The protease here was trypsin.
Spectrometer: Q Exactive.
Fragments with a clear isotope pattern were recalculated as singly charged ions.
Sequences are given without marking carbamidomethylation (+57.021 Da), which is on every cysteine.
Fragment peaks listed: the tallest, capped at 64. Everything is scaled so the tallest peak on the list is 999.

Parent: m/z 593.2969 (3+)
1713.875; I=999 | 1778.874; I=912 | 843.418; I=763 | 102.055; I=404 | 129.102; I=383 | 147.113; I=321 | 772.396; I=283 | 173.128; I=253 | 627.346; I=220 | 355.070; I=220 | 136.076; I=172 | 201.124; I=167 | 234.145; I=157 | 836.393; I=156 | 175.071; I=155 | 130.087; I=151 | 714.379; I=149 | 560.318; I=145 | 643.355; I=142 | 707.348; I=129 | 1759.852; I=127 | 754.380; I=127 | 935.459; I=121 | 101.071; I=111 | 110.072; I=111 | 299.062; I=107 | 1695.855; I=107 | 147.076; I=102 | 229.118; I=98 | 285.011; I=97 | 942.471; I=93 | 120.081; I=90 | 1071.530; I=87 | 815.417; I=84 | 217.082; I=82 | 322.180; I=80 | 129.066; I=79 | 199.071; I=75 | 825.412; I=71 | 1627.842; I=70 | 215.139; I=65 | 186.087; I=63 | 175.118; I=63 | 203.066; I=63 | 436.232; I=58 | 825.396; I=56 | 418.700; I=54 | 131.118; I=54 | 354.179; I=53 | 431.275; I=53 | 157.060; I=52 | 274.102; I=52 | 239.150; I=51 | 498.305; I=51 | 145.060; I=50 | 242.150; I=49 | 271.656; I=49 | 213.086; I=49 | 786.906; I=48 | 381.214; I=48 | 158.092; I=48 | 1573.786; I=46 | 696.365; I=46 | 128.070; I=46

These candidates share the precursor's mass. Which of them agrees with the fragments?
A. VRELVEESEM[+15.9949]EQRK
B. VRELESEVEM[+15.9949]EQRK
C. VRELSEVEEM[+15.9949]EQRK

(B)
Matched b and y fragment ions: 10 for A, 13 for B and 11 for C.

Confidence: 99%
Peak identities: Imm-Q (101.071), Imm-E (102.055), b2-NH3^2+ (120.081), y1-H2O (129.102), y1-NH3 (130.087), y1 (147.113), b2-NH3 (239.150), y4-H2O^2+ (271.656), y5-CH4SO^2+ (322.180), y5^2+ (354.179), y6^2+ (418.700), y3 (431.275), b4 (498.305), y4 (560.318), b5 (627.346), y5-CH4SO (643.355), b6-H2O (696.365), y5 (707.348), b6 (714.379), y6-CH4SO (772.396), b7-H2O (825.412), y6 (836.393), b7 (843.418), y7 (935.459), b9 (1071.530)